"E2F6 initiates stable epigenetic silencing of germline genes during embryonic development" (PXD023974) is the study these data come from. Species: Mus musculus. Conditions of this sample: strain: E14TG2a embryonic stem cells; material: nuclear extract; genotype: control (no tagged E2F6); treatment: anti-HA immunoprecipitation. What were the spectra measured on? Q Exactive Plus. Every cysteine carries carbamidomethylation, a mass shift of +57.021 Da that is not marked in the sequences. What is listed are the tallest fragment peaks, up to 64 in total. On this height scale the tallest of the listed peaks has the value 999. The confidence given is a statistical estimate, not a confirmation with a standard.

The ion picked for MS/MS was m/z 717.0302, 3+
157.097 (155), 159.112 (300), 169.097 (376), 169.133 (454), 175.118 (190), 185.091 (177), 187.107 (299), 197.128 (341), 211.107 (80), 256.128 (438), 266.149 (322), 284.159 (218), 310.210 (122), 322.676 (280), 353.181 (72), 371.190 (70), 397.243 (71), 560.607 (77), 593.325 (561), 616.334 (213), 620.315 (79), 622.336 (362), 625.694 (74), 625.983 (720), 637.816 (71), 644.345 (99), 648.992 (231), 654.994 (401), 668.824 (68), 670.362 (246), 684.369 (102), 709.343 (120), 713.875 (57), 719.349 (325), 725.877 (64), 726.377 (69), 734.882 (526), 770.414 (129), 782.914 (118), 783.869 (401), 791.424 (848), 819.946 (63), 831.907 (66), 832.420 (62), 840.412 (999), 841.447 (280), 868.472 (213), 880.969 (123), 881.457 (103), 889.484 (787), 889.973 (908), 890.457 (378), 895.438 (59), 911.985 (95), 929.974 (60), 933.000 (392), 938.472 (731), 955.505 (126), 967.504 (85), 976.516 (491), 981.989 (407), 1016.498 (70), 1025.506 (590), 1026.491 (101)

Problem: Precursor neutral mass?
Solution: Computed: 2148.069 Da. Method: (m/z − 1.00728) × 3.

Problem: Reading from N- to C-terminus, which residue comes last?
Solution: Arginine, symbol R.

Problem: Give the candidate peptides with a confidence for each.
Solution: VSSPVLETVQQRT[Phospho]PSRER (prob. 0.90) or VSSPVLETVQQRTPS[Phospho]RER (prob. 0.05)

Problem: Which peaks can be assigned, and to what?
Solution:
157.097,int. SP-CO
159.112,a2
169.097,b2-H2O
169.133,int. PV-CO
175.118,y1
185.091,int. SP
187.107,b2
197.128,int. PV
256.128,b3-H2O
266.149,int. SPV-H2O
284.159,int. SPV
310.210,int. PVL
322.676,y5++
353.181,b4-H2O
371.190,b4
397.243,int. SPVL
625.983,y15+++
644.345,y5
654.994,y16+++
668.824,y10++
670.362,y11-H3PO4++
684.369,precursor-H3PO4+++
719.349,y11++
734.882,y12-H3PO4++
783.869,y12++
791.424,y13-H3PO4++
840.412,y13++
889.484,y15-H3PO4++
889.973,y15-H3PO4++ 13C
933.000,y16-H3PO4++
938.472,y15++
976.516,y17-H3PO4++
981.989,y16++
1016.498,y17-H2O++
1025.506,y17++